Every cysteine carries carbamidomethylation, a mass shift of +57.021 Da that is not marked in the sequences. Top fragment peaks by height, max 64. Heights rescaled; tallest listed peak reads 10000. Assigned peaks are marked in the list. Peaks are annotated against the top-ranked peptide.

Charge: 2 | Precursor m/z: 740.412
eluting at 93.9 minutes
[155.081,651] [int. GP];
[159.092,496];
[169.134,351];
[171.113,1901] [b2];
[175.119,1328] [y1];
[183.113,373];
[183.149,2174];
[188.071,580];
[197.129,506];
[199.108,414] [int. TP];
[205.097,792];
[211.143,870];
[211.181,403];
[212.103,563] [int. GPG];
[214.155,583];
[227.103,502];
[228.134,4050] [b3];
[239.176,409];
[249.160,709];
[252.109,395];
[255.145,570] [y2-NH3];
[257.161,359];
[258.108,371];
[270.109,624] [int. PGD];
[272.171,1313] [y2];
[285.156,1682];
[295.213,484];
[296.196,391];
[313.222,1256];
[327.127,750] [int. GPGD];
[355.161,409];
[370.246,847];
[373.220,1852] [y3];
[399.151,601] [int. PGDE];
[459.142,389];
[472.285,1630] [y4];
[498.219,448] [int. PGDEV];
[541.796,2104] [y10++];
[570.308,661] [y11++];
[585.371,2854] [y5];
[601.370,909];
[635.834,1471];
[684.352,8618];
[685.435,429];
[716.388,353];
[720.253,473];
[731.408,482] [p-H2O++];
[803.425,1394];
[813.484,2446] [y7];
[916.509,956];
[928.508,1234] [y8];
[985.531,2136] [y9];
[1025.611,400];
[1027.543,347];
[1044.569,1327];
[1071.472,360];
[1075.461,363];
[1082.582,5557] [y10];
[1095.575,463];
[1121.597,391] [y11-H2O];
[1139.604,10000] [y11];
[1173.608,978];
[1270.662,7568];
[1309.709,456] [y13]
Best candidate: GLGIGPGDEVIVTPR (very strong, 99%)
PTMs: none
Calculated mass: 1478.8093 Da
Intensity explained: 52%
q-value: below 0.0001
Protein: Aminotransferase (DegT/DnrJ/EryC1/StrS-family) (Rmet_2724, Q1LJS9)
Position in protein: 69-83
Precursor neutral mass: 1478.809 Da

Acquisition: Species: Cupriavidus metallidurans CH34. Sample details: medium: Tris-buffered mineral salt medium with sodium gluconate. The protease used was trypsin. Fragment spectra were generated by HCD and measured on Orbitrap Exploris 480.